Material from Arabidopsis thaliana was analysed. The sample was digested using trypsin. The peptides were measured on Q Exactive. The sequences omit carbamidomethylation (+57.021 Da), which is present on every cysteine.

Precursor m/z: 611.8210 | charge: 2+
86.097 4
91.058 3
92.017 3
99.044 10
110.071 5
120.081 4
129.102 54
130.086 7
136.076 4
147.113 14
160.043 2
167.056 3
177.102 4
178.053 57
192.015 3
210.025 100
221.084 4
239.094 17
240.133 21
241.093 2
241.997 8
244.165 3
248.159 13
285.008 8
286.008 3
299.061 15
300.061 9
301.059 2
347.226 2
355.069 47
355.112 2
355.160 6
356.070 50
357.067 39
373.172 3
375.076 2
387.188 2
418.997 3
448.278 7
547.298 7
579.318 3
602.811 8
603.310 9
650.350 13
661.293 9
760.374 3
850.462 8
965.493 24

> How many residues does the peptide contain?
Number of residues: 11.

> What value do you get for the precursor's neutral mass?
1221.627 Da, where the mass equals 2 times (m/z − 1.00728).

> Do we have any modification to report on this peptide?
No.

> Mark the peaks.
- 86.097: imm. L/I
- 129.102: y1-H2O
- 130.086: y1-NH3
- 147.113: y1
- 240.133: b2-H2O
- 248.159: y2
- 347.226: y3
- 355.160: b3-H2O
- 373.172: b3
- 387.188: internal DSLA
- 448.278: y4
- 547.298: y10++
- 579.318: y5
- 602.811: precursor-H2O++
- 603.310: precursor-NH3++
- 650.350: y6
- 850.462: y8
- 965.493: y9

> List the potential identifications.
- EKDSLAMTVTK (firm)

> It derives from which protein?
(thale cress) hypothetical protein (At1g16520, A0A178W1A5), residues 96 to 106.

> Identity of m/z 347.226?
The ion at m/z 347.226 is y3, corresponding to the last 3 residues (VTK), charge 1+.